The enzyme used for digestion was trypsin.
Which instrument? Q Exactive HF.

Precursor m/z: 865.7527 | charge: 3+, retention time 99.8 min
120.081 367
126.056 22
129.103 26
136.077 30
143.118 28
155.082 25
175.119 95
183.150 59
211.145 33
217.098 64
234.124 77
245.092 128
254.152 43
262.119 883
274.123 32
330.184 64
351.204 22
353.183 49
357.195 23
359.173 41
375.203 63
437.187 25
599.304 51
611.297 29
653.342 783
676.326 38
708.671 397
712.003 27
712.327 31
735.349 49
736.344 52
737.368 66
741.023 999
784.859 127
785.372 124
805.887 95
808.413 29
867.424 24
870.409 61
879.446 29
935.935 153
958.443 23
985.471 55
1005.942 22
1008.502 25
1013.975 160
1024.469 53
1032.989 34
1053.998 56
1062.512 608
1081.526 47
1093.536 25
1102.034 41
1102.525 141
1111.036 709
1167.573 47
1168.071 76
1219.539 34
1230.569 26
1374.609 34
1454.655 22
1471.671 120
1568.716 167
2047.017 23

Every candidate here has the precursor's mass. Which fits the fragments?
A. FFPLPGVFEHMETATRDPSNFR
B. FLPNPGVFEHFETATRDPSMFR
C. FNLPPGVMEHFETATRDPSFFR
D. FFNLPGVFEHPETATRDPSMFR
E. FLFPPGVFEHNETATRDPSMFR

C: FNLPPGVMEHFETATRDPSFFR. Matching b and y ions: 3 for A, 6 for B, 14 for C, 1 for D and 2 for E.

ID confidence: 99%
Peak assignments: Imm-F (120.081); internal PG (155.082); y1 (175.119); internal LP-CO (183.150); internal LP (211.145); a2 (234.124); b2-NH3 (245.092); internal PGV (254.152); b2 (262.119); internal PPGV (351.204); b3-H2O (357.195); b3 (375.203); y10 2+ (599.304); y5 (653.342); y12 2+ (737.368); y19 3+ (741.023); y13 2+ (805.887); y14 2+ (870.409); y15 2+ (935.935); b9 (985.471); y8-NH3 (1008.502); y17 2+ (1013.975); y18-NH3 2+ (1053.998); y18 2+ (1062.512); y19-H2O 2+ (1102.034); y19-NH3 2+ (1102.525); y19 2+ (1111.036); y20 2+ (1167.573); y20 2+ isotope (1168.071)